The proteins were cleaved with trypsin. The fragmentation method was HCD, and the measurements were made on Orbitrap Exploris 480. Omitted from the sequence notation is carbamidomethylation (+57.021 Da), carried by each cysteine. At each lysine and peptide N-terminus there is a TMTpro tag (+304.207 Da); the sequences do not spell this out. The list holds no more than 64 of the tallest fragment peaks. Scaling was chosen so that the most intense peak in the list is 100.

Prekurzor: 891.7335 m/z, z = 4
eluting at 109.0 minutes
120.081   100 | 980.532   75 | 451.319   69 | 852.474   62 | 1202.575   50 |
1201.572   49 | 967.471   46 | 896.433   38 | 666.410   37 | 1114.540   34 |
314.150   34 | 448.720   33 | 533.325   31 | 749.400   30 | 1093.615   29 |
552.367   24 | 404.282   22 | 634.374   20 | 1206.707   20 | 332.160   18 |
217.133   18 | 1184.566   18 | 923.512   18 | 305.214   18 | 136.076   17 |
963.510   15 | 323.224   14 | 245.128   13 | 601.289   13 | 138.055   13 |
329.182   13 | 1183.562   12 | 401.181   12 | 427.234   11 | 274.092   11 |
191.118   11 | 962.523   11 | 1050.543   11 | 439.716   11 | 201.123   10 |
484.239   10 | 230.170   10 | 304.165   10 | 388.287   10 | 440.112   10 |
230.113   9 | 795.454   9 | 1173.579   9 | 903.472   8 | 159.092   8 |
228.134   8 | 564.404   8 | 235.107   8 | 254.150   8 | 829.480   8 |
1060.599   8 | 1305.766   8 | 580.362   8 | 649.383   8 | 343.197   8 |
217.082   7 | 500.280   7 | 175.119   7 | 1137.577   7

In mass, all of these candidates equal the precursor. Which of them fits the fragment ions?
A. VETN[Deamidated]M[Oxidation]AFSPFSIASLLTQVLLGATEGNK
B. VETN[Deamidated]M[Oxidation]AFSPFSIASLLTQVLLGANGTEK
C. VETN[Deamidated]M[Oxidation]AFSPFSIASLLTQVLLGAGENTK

C fits best. Number of matched b and y ions: 15 for A, 16 for B and 18 for C.

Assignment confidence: very high
Labelled peaks: 120.081 (imm. F), 201.123 (SI internal), 217.082 (TN[Deamidated] internal), 217.133 (PF-CO internal), 228.134 (QV internal), 230.113 (TQ internal), 235.107 (FS internal), 245.128 (PF internal), 305.214 (whole tag), 314.150 (FSP-H2O internal), 329.182 (TQV internal), 332.160 (FSP internal), 343.197 (LTQ internal), 404.282 (b1), 451.319 (y1), 533.325 (b2), 552.367 (y2), 634.374 (b3), 649.383 (y3-NH3), 666.410 (y3), 749.400 (b4), 795.454 (y4), 852.474 (y5), 896.433 (b5), 903.472 (b6-CH4SO), 923.512 (y6), 962.523 (y7-H2O), 963.510 (y7-NH3), 967.471 (b6), 980.532 (y7), 1050.543 (b7-CH4SO), 1093.615 (y8), 1114.540 (b7), 1137.577 (b8-CH4SO), 1173.579 (a8), 1183.562 (b8-H2O), 1201.572 (b8), 1202.575 (b8 isotope), 1206.707 (y9), 1305.766 (y10)